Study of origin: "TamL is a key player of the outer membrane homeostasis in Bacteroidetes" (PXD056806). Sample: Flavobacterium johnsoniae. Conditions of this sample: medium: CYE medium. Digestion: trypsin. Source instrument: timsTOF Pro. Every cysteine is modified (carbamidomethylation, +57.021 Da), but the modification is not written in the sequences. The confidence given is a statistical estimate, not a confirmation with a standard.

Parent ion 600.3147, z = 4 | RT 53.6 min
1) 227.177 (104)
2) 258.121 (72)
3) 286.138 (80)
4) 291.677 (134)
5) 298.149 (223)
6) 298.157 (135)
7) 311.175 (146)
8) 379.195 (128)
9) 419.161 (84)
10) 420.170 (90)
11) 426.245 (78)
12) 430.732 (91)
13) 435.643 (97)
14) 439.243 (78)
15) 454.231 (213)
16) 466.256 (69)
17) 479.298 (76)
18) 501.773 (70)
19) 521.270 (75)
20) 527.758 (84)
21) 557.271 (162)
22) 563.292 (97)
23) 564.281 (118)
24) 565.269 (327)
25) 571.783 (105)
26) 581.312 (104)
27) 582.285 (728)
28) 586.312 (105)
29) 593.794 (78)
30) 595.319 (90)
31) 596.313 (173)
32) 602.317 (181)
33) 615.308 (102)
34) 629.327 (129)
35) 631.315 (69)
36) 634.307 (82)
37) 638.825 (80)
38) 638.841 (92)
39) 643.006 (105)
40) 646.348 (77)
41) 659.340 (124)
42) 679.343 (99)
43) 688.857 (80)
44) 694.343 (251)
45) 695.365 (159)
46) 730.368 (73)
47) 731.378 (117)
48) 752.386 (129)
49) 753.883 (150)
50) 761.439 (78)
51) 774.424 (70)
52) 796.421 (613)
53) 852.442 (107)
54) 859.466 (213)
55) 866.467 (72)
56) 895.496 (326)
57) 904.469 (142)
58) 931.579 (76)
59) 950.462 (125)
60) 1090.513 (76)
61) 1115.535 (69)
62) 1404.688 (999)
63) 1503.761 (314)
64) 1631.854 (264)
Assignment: WKGVERPYTASEVVTLQGSYK
Confidence: fairly high
Also possible: none close
Calculated mass: 2397.2329 Da; Error: -1.3 ppm; Explained intensity: 49%; Bond coverage: 6 of 20; Taxon: Flavobacterium johnsoniae; Residues the ladder does not order: W1-E12, G18-K21
Fragment assignments: {"y4+": 454.231, "y5+": 582.285, "y6+": 695.365, "y7+": 796.421, "y8+": 895.496, "b12+": 1404.688, "b13+": 1503.761, "b13++": 752.386, "b15++": 852.442, "y3-H2O+": 379.195, "y5-H2O+": 564.281, "y5-NH3+": 565.269, "y8-H2O++": 439.243, "b2-NH3+": 298.157, "b11-H2O++": 629.327, "b12-NH3++": 694.343, "internal-GVE": 286.138}